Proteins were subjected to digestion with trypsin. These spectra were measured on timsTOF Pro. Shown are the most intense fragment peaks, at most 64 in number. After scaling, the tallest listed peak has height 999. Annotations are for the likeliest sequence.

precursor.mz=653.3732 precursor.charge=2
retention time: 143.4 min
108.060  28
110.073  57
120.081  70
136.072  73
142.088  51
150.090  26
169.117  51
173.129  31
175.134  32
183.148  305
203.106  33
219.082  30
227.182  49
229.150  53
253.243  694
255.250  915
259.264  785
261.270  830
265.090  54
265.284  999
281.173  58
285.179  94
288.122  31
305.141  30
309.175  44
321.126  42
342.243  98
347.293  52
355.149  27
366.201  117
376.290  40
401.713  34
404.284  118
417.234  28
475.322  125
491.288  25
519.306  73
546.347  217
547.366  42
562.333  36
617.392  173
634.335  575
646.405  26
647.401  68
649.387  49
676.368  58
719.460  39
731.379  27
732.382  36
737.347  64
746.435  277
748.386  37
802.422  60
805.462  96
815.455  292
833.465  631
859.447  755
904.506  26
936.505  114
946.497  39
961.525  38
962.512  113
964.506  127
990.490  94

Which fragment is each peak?
342.243 y3, 376.290 a1, 404.284 b1, 475.322 b2, 546.347 b3, 617.392 b4, 746.435 b5, 815.455 b6-H2O, 833.465 b6, 946.497 b7-H2O, 964.506 b7

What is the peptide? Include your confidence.
[+304.2071]-VAAAESMPLL (0.99)

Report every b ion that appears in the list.
b1, b2, b3, b4, b5, b6 and b7.

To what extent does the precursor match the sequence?
The calculated m/z comes out at 653.3740, for an error of -1.2 ppm.

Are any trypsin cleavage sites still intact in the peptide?
The peptide contains none.

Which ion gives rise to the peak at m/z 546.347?
Assignment for m/z 546.347: b3, i.e. the first 3 residues (VAA), charge 1+.